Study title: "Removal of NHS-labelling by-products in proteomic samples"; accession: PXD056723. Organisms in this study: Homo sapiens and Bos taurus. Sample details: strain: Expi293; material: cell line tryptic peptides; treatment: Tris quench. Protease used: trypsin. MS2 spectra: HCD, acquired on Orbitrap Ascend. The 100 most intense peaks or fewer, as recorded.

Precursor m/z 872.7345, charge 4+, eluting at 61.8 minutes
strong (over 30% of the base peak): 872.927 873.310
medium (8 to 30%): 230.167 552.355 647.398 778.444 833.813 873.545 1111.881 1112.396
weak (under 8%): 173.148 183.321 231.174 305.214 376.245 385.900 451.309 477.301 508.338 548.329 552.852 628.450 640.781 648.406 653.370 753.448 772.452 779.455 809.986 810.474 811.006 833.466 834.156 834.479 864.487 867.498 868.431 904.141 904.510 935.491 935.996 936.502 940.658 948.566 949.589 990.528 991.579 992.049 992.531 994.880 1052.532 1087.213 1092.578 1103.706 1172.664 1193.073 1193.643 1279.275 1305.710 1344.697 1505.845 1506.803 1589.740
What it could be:
- [TMTpro]-ATAVMPDGQFK[TMTpro]DISLSDYK[TMTpro]GK[TMTpro] 0.99
Chemical formula: C132[13C]28H259N29[15N]8O45S
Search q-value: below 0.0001
Organism: Homo sapiens
Observed mass: 3486.909 Da
Peaks accounted for: tag ion at 305.21, b1 at 376.25, b2 at 477.30, y2 at 508.34, b3 at 548.33, y4++ at 552.36, y4++ iso1 at 552.85, b4 at 647.40, b4 iso1 at 648.41, y8++ at 753.45, b5 at 778.44, y9++ at 809.99, y10++ at 867.50, b12++ at 935.49, b12++ iso1 at 936.00, b12++ iso2 at 936.50, y3 at 940.66, b7 at 990.53, b13++ at 992.05, y4 at 1103.71